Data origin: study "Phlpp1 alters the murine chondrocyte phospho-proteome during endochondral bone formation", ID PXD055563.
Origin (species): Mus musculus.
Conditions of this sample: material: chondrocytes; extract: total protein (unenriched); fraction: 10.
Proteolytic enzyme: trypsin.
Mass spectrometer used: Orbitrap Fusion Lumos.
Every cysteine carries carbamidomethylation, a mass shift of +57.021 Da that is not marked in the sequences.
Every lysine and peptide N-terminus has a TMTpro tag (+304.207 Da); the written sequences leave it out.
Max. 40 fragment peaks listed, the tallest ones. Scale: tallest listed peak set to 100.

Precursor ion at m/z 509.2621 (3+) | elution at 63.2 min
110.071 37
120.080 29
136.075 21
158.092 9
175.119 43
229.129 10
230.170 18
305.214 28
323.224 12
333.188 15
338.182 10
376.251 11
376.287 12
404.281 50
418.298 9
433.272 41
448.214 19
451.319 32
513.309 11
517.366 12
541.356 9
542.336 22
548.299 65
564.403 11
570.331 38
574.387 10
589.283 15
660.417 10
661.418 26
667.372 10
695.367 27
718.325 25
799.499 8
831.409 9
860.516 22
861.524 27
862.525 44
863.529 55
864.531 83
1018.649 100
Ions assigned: {"y1 +R": 175.12, "y2 +Y": 338.18, "y4 +NH": 589.28, "y5 +E": 718.33, "y6 +L": 831.41, "b1 +A": 376.25, "b2 +G": 433.27, "b3 +D": 548.30, "b4 +F": 695.37, "y1-NH3": 158.09, "a4": 667.37, "H immonium": 110.07, "F immonium": 120.08, "Y immonium": 136.08, "tag ion": 305.21}
Leading candidate: AGDFLENHYR
Certainty: 0.99
Alternatives: n/a
Molecular formula: C62[13C]7H101N17[15N]2O20; Error: -0.1 ppm; Intensity explained: 36%; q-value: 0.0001; Precursor neutral mass: 1524.764 Da; Residues whose order the peaks leave open: N7-H8